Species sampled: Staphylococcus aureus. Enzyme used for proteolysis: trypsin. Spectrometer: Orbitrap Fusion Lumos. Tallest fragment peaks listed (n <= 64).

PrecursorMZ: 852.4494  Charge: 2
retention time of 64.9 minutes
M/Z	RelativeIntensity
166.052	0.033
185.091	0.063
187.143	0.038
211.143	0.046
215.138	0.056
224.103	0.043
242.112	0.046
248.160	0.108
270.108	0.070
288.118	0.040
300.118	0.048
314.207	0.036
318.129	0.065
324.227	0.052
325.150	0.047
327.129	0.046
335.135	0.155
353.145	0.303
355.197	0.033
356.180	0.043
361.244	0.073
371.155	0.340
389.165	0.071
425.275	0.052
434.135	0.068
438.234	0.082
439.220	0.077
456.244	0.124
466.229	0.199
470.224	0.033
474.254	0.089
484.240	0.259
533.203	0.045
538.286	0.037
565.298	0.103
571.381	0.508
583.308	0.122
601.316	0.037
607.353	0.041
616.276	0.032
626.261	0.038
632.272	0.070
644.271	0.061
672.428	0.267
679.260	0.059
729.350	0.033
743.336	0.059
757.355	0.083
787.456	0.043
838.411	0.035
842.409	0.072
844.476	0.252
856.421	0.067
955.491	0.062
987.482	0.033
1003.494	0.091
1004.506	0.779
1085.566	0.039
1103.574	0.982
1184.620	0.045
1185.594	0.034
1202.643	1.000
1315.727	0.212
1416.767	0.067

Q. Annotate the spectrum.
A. [(248.160, "y2 +TK"), (361.244, "y3 +I"), (571.381, "y5 +PL"), (672.428, "y6 +T"), (787.456, "y7 +D"), (844.476, "y8 +G"), (1004.506, "y9 +C(+57.02)"), (1103.574, "y10 +V"), (1202.643, "y11 +V"), (1315.727, "y12 +I"), (1416.767, "y13 +T"), (288.118, "b3 +EGT"), (389.165, "b4 +T"), (601.316, "b6 +IV"), (987.482, "y9-NH3"), (1085.566, "y10-H2O"), (270.108, "b3-H2O"), (371.155, "b4-H2O"), (484.240, "b5-H2O"), (583.308, "b6-H2O"), (842.409, "b8-H2O"), (187.143, "int TI-CO"), (211.143, "int PL"), (215.138, "int TI"), (314.207, "int TIV"), (324.227, "int PLI"), (425.275, "int TPLI"), (434.135, "int C(+57.02)GDT")]

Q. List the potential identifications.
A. EGTTIVVC(+57.02)GDTPLITK, probability 99%

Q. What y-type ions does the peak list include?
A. y2, y3, y5, y6, y7, y8, y9, y10, y11, y12 and y13.

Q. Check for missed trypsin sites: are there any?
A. Zero missed sites.

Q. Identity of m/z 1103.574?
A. The peak at m/z 1103.574 is y10: the last 10 residues (VCGDTPLITK), charge 1+.

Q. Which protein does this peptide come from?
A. Bifunctional protein GlmU (glmU, Q99WA4), residues 93 to 108.